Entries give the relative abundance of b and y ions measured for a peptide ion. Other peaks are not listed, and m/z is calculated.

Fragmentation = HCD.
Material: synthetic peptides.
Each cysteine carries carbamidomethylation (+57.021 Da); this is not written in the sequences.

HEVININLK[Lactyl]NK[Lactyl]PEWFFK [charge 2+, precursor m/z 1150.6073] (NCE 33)
BEGIN PEAKS
Mz 147.113 Int 31.3 y1,
Mz 267.109 Int 86.5 b2,
Mz 294.181 Int 27.1 y2,
Mz 366.177 Int 76.7 b3,
Mz 441.250 Int 19.4 y3,
Mz 479.261 Int 28.3 b4,
Mz 593.304 Int 35.6 b5,
Mz 627.329 Int 24.6 y4,
Mz 706.388 Int 25.3 b6,
Mz 820.431 Int 18.4 b7,
Mz 853.424 Int 100.0 y6,
Mz 933.515 Int 20.5 b8,
Mz 1053.540 Int 20.5 y7,
Mz 1133.631 Int 15.5 b9,
Mz 1247.674 Int 16.5 b10,
Mz 1367.699 Int 21.7 y9,
Mz 1447.790 Int 39.9 b11
END PEAKS

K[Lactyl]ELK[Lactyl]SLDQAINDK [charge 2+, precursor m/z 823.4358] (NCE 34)
BEGIN PEAKS
Mz 147.113 Int 21.8 y1,
Mz 262.140 Int 18.1 y2,
Mz 330.166 Int 95.1 b2,
Mz 376.183 Int 62.0 y3,
Mz 443.250 Int 66.8 b3,
Mz 489.267 Int 25.2 y4,
Mz 560.304 Int 26.8 y5,
Mz 602.314 Int 5.3 y10(2+),
Mz 643.366 Int 9.9 b4,
Mz 688.362 Int 22.5 y6,
Mz 730.398 Int 3.8 b5,
Mz 803.389 Int 33.6 y7,
Mz 916.473 Int 25.0 y8,
Mz 1003.505 Int 100.0 y9,
Mz 1203.622 Int 42.8 y10,
Mz 1316.706 Int 39.2 y11,
Mz 1445.748 Int 8.1 y12
END PEAKS

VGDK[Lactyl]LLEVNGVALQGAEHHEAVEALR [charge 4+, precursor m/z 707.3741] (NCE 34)
BEGIN PEAKS
Mz 157.097 Int 7.6 b2,
Mz 175.119 Int 31.0 y1,
Mz 272.124 Int 5.3 b3,
Mz 288.203 Int 7.5 y2,
Mz 359.240 Int 9.8 y3,
Mz 462.749 Int 5.3 y8(2+),
Mz 472.240 Int 11.3 b4,
Mz 488.283 Int 6.9 y4,
Mz 531.278 Int 16.5 y9(2+),
Mz 549.295 Int 20.4 b10(2+),
Mz 585.324 Int 23.8 b5,
Mz 595.799 Int 6.8 y10(2+),
Mz 631.318 Int 5.0 y11(2+),
Mz 658.388 Int 12.9 y6,
Mz 659.829 Int 59.0 y12(2+),
Mz 698.408 Int 20.5 b6,
Mz 723.858 Int 17.9 y13(2+),
Mz 780.400 Int 50.9 y14(2+),
Mz 780.405 Int 50.9 b22(3+),
Mz 787.431 Int 23.6 y7,
Mz 815.918 Int 100.0 y15(2+),
Mz 827.451 Int 34.9 b7,
Mz 865.453 Int 12.6 y16(2+),
Mz 893.963 Int 34.4 y17(2+),
Mz 924.490 Int 43.6 y8,
Mz 926.519 Int 13.0 b8,
Mz 950.985 Int 18.5 y18(2+),
Mz 952.000 Int 7.5 b18(2+),
Mz 1000.519 Int 7.4 y19(2+),
Mz 1061.549 Int 20.9 y9,
Mz 1097.584 Int 22.0 b10,
Mz 1190.591 Int 7.0 y10,
Mz 1318.650 Int 22.6 y12,
Mz 1446.708 Int 6.4 y13
END PEAKS

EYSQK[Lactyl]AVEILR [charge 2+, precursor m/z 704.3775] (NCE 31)
BEGIN PEAKS
Mz 175.119 Int 32.7 y1,
Mz 288.203 Int 24.2 y2,
Mz 293.113 Int 14.1 b2,
Mz 315.203 Int 0.9 y5(2+),
Mz 380.145 Int 7.1 b3,
Mz 401.287 Int 21.2 y3,
Mz 450.779 Int 7.7 y7(2+),
Mz 504.238 Int 0.5 b8(2+),
Mz 508.204 Int 4.7 b4,
Mz 514.809 Int 2.8 y8(2+),
Mz 530.330 Int 55.9 y4,
Mz 558.325 Int 6.1 y9(2+),
Mz 629.398 Int 54.4 y5,
Mz 700.435 Int 100.0 y6,
Mz 708.320 Int 1.6 b5,
Mz 779.357 Int 1.0 b6,
Mz 878.425 Int 0.4 b7,
Mz 900.551 Int 60.8 y7,
Mz 1028.610 Int 13.0 y8,
Mz 1115.642 Int 45.6 y9,
Mz 1233.636 Int 0.2 b10,
Mz 1278.705 Int 1.3 y10
END PEAKS

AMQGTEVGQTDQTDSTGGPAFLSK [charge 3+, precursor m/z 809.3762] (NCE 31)
BEGIN PEAKS
Mz 147.113 Int 100.0 y1,
Mz 203.085 Int 22.0 b2,
Mz 234.145 Int 78.8 y2,
Mz 331.143 Int 16.9 b3,
Mz 331.697 Int 16.8 y6(2+),
Mz 347.229 Int 61.5 y3,
Mz 360.208 Int 8.4 y7(2+),
Mz 388.165 Int 35.6 b4,
Mz 489.213 Int 14.2 b5,
Mz 494.297 Int 21.6 y4,
Mz 565.334 Int 12.9 y5,
Mz 618.255 Int 17.8 b6,
Mz 662.387 Int 41.1 y6,
Mz 712.339 Int 12.1 y14(2+),
Mz 717.324 Int 32.8 b7,
Mz 719.409 Int 57.1 y7,
Mz 762.862 Int 3.0 y15(2+),
Mz 776.430 Int 77.9 y8,
Mz 855.402 Int 5.7 y17(2+),
Mz 877.478 Int 31.6 y9,
Mz 964.510 Int 37.2 y10,
Mz 969.458 Int 6.0 y19(2+),
Mz 1003.451 Int 11.8 b10,
Mz 1079.537 Int 13.7 y11,
Mz 1118.478 Int 6.5 b11,
Mz 1180.584 Int 16.9 y12,
Mz 1246.537 Int 4.1 b12,
Mz 1524.718 Int 6.2 y15
END PEAKS

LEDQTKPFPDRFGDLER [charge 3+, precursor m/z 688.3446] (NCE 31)
BEGIN PEAKS
Mz 175.119 Int 100.0 y1,
Mz 243.134 Int 95.2 b2,
Mz 304.162 Int 24.3 y2,
Mz 358.161 Int 30.2 b3,
Mz 417.246 Int 29.4 y3,
Mz 446.735 Int 15.8 y7(2+),
Mz 552.775 Int 2.9 y9(2+),
Mz 587.267 Int 10.4 b5,
Mz 664.336 Int 17.0 b11(2+),
Mz 674.836 Int 87.0 y11(2+),
Mz 715.362 Int 2.6 b6,
Mz 736.362 Int 3.1 y6,
Mz 738.883 Int 22.3 y12(2+),
Mz 789.407 Int 39.9 y13(2+),
Mz 812.415 Int 1.1 b7,
Mz 823.894 Int 2.0 b14(2+),
Mz 853.436 Int 20.6 y14(2+),
Mz 910.950 Int 43.4 y15(2+),
Mz 975.471 Int 21.0 y16(2+),
Mz 1104.543 Int 5.3 y9,
Mz 1646.781 Int 0.9 b14
END PEAKS

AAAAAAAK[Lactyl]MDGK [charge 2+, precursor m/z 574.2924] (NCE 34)
BEGIN PEAKS
Mz 143.081 Int 52.3 b2,
Mz 147.113 Int 30.6 y1,
Mz 204.134 Int 18.1 y2,
Mz 214.119 Int 63.5 b3,
Mz 285.156 Int 35.0 b4,
Mz 319.161 Int 16.6 y3,
Mz 356.193 Int 14.8 b5,
Mz 432.218 Int 15.0 y8(2+),
Mz 450.202 Int 21.5 y4,
Mz 503.255 Int 3.5 y10(2+),
Mz 650.318 Int 20.1 y5,
Mz 721.355 Int 37.8 y6,
Mz 792.392 Int 42.1 y7,
Mz 863.429 Int 100.0 y8,
Mz 934.466 Int 25.3 y9,
Mz 1005.503 Int 11.7 y10
END PEAKS

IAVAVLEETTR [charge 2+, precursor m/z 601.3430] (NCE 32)
BEGIN PEAKS
Mz 175.119 Int 64.0 y1,
Mz 185.128 Int 91.9 b2,
Mz 284.197 Int 32.8 b3,
Mz 355.234 Int 40.0 b4,
Mz 377.214 Int 8.5 y3,
Mz 454.302 Int 1.8 b5,
Mz 506.257 Int 13.3 y4,
Mz 509.282 Int 3.2 y9(2+),
Mz 544.801 Int 3.5 y10(2+),
Mz 567.386 Int 2.4 b6,
Mz 635.299 Int 46.3 y5,
Mz 748.384 Int 88.4 y6,
Mz 847.452 Int 51.7 y7,
Mz 918.489 Int 100.0 y8,
Mz 926.519 Int 5.6 b9,
Mz 1017.557 Int 34.8 y9,
Mz 1088.595 Int 15.1 y10
END PEAKS